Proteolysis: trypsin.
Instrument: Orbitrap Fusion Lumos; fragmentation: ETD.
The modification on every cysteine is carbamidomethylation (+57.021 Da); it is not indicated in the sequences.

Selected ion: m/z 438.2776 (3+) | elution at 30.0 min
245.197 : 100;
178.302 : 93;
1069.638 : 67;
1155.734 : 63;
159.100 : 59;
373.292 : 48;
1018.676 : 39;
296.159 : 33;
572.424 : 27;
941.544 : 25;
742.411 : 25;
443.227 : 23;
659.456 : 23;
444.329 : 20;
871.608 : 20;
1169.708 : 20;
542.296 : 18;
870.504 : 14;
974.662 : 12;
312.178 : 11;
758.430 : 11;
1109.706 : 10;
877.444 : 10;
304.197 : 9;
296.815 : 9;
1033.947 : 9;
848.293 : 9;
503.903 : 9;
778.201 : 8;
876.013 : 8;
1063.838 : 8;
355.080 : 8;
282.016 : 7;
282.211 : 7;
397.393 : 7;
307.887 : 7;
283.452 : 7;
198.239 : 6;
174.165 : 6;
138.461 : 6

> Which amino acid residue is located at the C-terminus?
R (arginine).

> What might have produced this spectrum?
- KVKAKSIVFHR	99%

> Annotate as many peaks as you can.
159.100 → z1
245.197 → c2
296.159 → z2
312.178 → y2
373.292 → c3
443.227 → z3
444.329 → c4
542.296 → z4
572.424 → c5
659.456 → c6
742.411 → z6
758.430 → y6
870.504 → z7
871.608 → c8
941.544 → z8
1018.676 → c9
1069.638 → z9
1155.734 → c10
1169.708 → z10+H

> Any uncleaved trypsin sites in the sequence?
n = 3; after K1, K3 and K5.

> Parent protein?
GTP-binding nuclear protein Ran (RAN, P62826), residues 130 to 140.

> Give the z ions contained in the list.
z1, z2, z3, z4, z6, z7, z8 and z9.

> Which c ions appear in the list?
c2, c3, c4, c5, c6, c8, c9 and c10.